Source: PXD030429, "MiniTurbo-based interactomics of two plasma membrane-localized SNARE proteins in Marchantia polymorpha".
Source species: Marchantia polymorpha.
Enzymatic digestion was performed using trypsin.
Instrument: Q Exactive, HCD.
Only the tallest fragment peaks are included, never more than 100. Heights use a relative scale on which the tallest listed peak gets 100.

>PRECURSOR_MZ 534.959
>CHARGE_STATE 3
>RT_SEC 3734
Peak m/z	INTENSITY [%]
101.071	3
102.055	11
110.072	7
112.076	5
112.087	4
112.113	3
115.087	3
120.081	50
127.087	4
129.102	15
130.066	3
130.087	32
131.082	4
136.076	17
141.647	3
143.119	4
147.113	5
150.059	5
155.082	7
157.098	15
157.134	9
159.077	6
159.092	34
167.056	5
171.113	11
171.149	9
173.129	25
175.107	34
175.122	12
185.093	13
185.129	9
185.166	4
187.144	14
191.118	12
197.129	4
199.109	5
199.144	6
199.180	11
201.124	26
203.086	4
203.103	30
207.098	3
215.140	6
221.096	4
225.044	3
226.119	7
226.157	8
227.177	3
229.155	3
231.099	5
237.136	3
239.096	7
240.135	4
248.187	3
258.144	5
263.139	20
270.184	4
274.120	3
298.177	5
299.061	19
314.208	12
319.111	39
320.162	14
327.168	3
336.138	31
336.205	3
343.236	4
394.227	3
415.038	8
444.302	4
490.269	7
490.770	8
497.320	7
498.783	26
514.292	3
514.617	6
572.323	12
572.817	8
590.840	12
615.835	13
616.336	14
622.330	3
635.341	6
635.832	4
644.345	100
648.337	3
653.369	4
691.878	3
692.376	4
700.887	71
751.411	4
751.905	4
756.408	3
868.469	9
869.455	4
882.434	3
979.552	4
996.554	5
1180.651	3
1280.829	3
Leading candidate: TTIGSFPQTPELRR
Confidence: 99%
PTMs: none
Formula: C70H115N21O22
Monoisotopic mass: 1601.8526 Da
Matched intensity: 43%
Bond coverage: 8 of 13
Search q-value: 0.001
Cleavage: one end was not made by the enzyme
Order not shown by the fragments: P7-E11, L12-R13
Peak identities:
imm. Q: 101.071
imm. E: 102.055
imm. R-NH3: 112.087
imm. F: 120.081
a(2)+: 175.107
y(1)+: 175.122
b(2)-H2O+: 185.093
b(2)+: 203.103
int. IGS-H2O: 240.135
int. IGS: 258.144
b(3)-H2O+: 298.177
int. PQT: 327.168
y(3)+: 444.302
y(8)-NH3++: 490.269
y(8)-NH3++ isotope: 490.770
y(8)++: 498.783
y(9)++: 572.323
y(10)++: 615.835
y(10)++ isotope: 616.336
y(11)-H2O++: 635.341
y(11)-NH3++: 635.832
y(11)++: 644.345
y(5)-NH3+: 653.369
y(12)-H2O++: 691.878
y(12)-NH3++: 692.376
y(12)++: 700.887
y(13)++: 751.411
y(8)+: 996.554